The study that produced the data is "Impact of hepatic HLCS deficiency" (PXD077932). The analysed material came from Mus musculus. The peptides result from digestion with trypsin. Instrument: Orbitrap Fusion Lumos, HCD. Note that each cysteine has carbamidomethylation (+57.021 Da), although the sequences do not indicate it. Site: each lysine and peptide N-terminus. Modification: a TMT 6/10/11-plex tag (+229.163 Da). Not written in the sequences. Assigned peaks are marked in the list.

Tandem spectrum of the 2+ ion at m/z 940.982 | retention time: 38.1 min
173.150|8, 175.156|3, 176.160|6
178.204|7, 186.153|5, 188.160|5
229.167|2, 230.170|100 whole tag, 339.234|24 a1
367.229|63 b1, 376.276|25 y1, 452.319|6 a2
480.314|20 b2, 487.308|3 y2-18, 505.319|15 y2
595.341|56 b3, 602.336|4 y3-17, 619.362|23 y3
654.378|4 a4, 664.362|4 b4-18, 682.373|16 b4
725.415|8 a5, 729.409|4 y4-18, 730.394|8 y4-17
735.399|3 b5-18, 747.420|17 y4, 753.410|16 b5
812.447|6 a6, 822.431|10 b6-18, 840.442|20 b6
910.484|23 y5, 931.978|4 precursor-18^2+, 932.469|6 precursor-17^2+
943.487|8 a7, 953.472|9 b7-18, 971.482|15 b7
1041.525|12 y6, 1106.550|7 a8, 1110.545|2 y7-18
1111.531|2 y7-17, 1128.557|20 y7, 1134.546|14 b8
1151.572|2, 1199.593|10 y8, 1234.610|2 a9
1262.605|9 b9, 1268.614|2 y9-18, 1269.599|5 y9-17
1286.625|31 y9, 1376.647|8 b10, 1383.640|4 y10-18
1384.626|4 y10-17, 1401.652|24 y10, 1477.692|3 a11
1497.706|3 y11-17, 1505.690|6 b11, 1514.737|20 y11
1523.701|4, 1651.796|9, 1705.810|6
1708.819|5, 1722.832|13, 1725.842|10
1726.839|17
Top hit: HIDSASMYQNEK, almost certain
Formula: C75[13C]8H131N19[15N]2O26S
Monoisotopic mass: 1879.9504 Da
Matched intensity: 87%
Bonds covered: 11 of 11
Protein match: Estradiol 17 beta-dehydrogenase 5 (Akr1c6, P70694)
Residues: 48-59
Species: Mus musculus
Precursor neutral mass: 1879.949 Da
Order taken from the database: none